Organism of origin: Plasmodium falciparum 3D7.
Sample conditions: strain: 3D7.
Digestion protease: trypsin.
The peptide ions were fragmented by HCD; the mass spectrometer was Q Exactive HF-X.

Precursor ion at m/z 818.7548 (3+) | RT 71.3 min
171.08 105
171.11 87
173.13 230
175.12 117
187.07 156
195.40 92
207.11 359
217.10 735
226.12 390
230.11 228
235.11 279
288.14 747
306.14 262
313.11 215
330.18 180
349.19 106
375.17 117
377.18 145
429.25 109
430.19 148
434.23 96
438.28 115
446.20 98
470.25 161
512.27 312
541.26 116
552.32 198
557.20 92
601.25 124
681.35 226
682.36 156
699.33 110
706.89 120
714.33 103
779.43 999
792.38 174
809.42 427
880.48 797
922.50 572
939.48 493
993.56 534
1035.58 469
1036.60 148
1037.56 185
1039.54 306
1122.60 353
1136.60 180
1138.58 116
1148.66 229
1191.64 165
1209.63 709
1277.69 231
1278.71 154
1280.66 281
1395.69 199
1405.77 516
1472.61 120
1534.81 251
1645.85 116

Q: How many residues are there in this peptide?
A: 23 residues long.

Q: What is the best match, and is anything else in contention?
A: FSAASIGSAQEGAELLLQENYKK - almost certain

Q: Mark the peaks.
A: 171.11 -> int(IG), 187.07 -> int(EG), 207.11 -> a2+, 217.10 -> b2-H2O+, 230.11 -> int(SAA), 235.11 -> b2+, 288.14 -> b3-H2O+, 306.14 -> b3+, 349.19 -> a4+, 377.18 -> b4+, 438.28 -> y3+, 446.20 -> b5-H2O+, 552.32 -> y4+, 681.35 -> y5+, 792.38 -> b9+, 809.42 -> y6+, 922.50 -> y7+, 939.48 -> y17++, 1035.58 -> y8+, 1039.54 -> y19++, 1148.66 -> y9+, 1277.69 -> y10+, 1405.77 -> y12+, 1534.81 -> y13+, 1645.85 -> b17+

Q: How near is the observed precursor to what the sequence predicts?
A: The theoretical value, m/z 818.7552, yields a relative error of -0.5 ppm.

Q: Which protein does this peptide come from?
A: Proteasome subunit alpha type (PF3D7_0727400, Q8IBI3), residues 167 to 189.

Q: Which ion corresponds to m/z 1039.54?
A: Ion y19++ is the peak at m/z 1039.54: the last 19 residues (SIGSAQEGAELLLQENYKK), charge 2+.